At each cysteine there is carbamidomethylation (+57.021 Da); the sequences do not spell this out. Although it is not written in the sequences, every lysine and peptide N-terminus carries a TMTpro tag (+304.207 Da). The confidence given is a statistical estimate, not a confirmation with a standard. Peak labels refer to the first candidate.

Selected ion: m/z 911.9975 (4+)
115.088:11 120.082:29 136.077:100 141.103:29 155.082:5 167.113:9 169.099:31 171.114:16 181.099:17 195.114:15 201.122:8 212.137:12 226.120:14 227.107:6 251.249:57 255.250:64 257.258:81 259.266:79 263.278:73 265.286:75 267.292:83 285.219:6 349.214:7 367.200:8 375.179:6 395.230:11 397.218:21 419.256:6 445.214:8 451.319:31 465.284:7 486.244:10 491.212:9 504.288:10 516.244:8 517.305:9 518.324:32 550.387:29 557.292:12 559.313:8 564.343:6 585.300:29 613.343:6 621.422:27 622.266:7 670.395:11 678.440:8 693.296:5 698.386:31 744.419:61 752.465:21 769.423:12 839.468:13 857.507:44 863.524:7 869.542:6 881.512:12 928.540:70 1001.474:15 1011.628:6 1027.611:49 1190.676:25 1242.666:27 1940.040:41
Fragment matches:
mz,ion
451.319,y1+ +K
550.387,y2+ +V
621.422,y3+ +A
752.465,y4+ +M
881.512,y5+ +E
1242.666,y8+ +PTY
1940.040,y14+
419.256,b1+ +N
518.324,b2+ +V
744.419,b4+ +PE
857.507,b5+ +I
928.540,b6+ +A
1027.611,b7+ +V
1190.676,b8+ +Y
491.212,int. PTYE
516.244,int. PAFEA
585.300,int. PPQYV
698.386,int. PPQYVL
120.082,F immonium
136.077,Y immonium
Shortlist: {"NVPEIAVYPAFEAPPQYVLPTYEMAVK": 0.99}
Calculated mass: 3643.9497 Da; Precursor error: +3.1 ppm; Explained intensity: 43%; Observed mass: 3643.961 Da

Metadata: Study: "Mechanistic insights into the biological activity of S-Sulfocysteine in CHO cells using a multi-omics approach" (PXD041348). The sample is from Cricetulus griseus. Sample details: run type: fraction series; strain: CHO-K1 GS; material: cells; extract: tryptic peptides, high pH reversed-phase fraction; fraction: fraction 3. Digestion protease: trypsin. The measurements were made on timsTOF Pro.